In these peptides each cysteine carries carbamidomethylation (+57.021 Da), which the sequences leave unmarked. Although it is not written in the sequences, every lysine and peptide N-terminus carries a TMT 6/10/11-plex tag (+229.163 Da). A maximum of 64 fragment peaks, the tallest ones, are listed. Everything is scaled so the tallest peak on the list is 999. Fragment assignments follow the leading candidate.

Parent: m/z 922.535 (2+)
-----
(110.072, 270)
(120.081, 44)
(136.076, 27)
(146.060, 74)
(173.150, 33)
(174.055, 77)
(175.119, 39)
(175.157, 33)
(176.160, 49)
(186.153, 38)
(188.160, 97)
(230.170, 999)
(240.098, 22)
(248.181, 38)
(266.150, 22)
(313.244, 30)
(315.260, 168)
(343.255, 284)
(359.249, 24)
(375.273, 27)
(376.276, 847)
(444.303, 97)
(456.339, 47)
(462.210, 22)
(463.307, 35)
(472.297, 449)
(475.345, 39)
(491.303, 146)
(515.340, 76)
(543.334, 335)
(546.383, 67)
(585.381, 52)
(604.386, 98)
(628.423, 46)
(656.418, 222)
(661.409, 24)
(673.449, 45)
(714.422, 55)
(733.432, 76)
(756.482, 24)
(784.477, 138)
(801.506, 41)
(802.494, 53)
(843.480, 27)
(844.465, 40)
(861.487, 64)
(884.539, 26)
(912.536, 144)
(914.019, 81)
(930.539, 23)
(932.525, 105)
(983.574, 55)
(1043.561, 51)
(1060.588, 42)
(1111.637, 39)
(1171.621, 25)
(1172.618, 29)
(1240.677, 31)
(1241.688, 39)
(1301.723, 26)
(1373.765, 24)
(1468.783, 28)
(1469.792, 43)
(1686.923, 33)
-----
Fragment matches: 230.170 [intact tag] | 376.276 [y1] | 472.297 [b2] | 543.334 [b3] | 343.255 [b1] | 656.418 [b4] | 315.260 [a1] | 491.303 [y2] | 912.536 [b6] | 784.477 [b5] | 932.525 [y6] | 604.386 [y3] | 444.303 [a2] | 914.019 [prec-NH3^2+] | 515.340 [a3] | 733.432 [y4] | 861.487 [y5] | 983.574 [b7] | 1043.561 [y7-NH3] | 628.423 [a4] | 1469.792 [b11 M+1] | 1060.588 [y7] | 844.465 [y5-NH3] | 1241.688 [b9 M+1] | 1111.637 [b8] | 1240.677 [b9] | 1172.618 [y8-NH3 M+1] | 1468.783 [b11] | 843.480 [y5-H2O] | 884.539 [a6] | 1301.723 [y9] | 1171.621 [y8-NH3] | 756.482 [a5] | 359.249 [y1-NH3]
Best hit: LEALQQAQEIDK
Match confidence: 0.99
Modified residues: only the fixed ones
Formula: C75[13C]8H140N18[15N]2O26
Matched intensity: 77%
Cleavages seen: 11 of 11
Taxon: Mus musculus
Observed mass: 1843.055 Da

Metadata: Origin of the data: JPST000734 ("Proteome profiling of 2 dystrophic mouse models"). The biological source of the sample is Mus musculus. Sample details: strain: C57BL/6 background; material: tibialis anterior muscle; health: mixed: healthy and Duchenne muscular dystrophy models; multiplexed genotypes: wild type, mdx, mdx52 (3 mice each); fraction: IEF fraction 28. Protein cleavage by trypsin. Recorded with HCD fragmentation (instrument: Q Exactive).